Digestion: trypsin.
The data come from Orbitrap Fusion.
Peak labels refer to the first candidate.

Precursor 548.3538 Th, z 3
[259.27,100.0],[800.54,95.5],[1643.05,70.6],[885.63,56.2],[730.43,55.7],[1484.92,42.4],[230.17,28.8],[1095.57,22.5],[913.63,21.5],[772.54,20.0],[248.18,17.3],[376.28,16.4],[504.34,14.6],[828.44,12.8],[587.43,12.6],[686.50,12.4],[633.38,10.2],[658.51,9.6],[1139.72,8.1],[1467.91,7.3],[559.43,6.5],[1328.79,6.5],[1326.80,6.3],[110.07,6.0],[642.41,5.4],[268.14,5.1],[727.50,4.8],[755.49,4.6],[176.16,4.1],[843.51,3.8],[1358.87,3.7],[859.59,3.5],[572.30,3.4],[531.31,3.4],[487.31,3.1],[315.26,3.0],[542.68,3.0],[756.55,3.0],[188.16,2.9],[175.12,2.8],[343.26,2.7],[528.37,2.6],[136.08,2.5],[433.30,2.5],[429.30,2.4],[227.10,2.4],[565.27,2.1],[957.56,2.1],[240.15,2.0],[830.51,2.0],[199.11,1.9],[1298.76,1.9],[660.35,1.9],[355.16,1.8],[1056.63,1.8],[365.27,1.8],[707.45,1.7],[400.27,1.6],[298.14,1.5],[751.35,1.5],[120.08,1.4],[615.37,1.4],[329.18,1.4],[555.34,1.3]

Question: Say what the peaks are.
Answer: 376.28 = y1 +K(tmt); 504.34 = y2 +Q; 633.38 = y3 +E; 730.43 = y4 +P; 843.51 = y5 +I; 957.56 = y6 +N; 1056.63 = y7 +V; 587.43 = b1 +(tmt)-K(tmt); 686.50 = b2 +V; 800.54 = b3 +N; 913.63 = b4 +I; 1139.72 = b6 +PE; 487.31 = y2-17; 615.37 = y3-18; 559.43 = a1; 658.51 = a2; 772.54 = a3; 885.63 = a4; 542.68 = prec-17^3; 1643.05 = prec; 355.16 = int(PEQ); 230.17 = whole tag

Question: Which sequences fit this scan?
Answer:
- (tmt)-K(tmt)VNIPEQK(tmt) (almost certain, 99%)

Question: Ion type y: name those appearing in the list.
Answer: y1, y2, y3, y4, y5, y6 and y7.

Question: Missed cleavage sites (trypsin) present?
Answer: 1 altogether: after K1.